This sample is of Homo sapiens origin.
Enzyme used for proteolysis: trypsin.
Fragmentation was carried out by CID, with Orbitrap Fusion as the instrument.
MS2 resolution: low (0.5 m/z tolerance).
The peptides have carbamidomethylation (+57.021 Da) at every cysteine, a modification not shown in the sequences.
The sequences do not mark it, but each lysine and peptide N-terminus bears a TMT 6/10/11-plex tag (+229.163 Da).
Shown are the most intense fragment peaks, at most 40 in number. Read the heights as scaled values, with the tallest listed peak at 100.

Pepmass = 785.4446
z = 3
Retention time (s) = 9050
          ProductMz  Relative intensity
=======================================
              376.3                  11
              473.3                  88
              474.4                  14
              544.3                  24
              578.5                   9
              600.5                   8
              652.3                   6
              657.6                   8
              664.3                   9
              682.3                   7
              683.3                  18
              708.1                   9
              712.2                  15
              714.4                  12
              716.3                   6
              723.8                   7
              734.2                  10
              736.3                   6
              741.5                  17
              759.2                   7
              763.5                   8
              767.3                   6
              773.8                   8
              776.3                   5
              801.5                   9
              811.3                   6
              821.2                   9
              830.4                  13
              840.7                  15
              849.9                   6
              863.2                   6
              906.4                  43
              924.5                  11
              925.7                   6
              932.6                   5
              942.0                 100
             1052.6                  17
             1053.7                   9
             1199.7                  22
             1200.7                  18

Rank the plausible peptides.
DYGVFIQFPSGLSGLAPK
How sure: almost certain

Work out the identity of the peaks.
376.3 is y1 | 473.3 is y2 | 474.4 is y2 M+1 | 544.3 is y3 | 578.5 is y10^2 | 652.3 is y11^2 | 657.6 is y4 | 664.3 is b4 | 683.3 is b10-H2O^2 | 714.4 is y5 | 716.3 is y12^2 | 763.5 is y13-H2O^2 | 801.5 is y6 | 811.3 is b5 | 821.2 is b13^2 | 906.4 is b15^2 or b6-H2O | 924.5 is b6 | 925.7 is b6 M+1 | 932.6 is b16-H2O^2 | 942.0 is b16^2 | 1052.6 is b7 | 1053.7 is b7 M+1 | 1199.7 is b8 | 1200.7 is b8 M+1